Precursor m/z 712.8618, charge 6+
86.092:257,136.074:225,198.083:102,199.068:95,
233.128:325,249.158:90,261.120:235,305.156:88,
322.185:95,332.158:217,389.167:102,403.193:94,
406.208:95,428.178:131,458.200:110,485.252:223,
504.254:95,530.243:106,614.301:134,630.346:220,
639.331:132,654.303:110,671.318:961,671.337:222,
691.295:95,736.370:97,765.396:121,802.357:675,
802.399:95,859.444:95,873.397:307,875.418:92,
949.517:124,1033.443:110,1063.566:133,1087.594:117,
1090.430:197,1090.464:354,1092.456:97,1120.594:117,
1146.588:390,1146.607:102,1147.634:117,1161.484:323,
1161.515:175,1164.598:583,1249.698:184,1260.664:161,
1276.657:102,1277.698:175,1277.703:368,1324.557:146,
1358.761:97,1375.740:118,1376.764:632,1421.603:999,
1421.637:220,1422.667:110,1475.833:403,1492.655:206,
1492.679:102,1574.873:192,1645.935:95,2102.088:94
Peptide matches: {"KLEEHGALANTIVVVATASESAALQYLAPYAGC[+57.0215]AMGEYFR": 0.99}
Theoretical neutral mass: 4271.1031 Da
Precursor mass error: +5.6 ppm
Intensity explained: 64%
Backbone bonds with an ion: 21 of 39
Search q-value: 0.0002
From protein: ATP synthase subunit alpha (atpA, P0ABB2)
Protein's organism: Escherichia coli
Annotated peaks: {"136.074": "immonium Y", "305.156": "y2-NH3", "322.185": "y2", "389.167": "int. TASE", "485.252": "y3", "614.301": "y4", "630.346": "b12-H2O^2", "654.303": "y5-NH3", "671.318": "y5", "765.396": "b7", "802.357": "y6", "873.397": "y7", "949.517": "b9", "1033.443": "y8", "1063.566": "b10", "1087.594": "b22-H2O^2", "1090.430": "y9", "1146.588": "b11-H2O", "1161.484": "y10", "1164.598": "b11", "1249.698": "a12", "1260.664": "b12-NH3", "1277.698": "b12", "1324.557": "y11", "1358.761": "b13-H2O", "1376.764": "b13", "1421.603": "y12", "1475.833": "b14", "1492.655": "y13", "1574.873": "b15", "1645.935": "b16"}

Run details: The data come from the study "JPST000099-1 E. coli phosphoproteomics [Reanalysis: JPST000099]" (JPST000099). The origin of the sample is Escherichia coli. Sample conditions: extract: phosphopeptide enrichment. Enzyme used for proteolysis: trypsin. Acquired on TripleTOF 5600.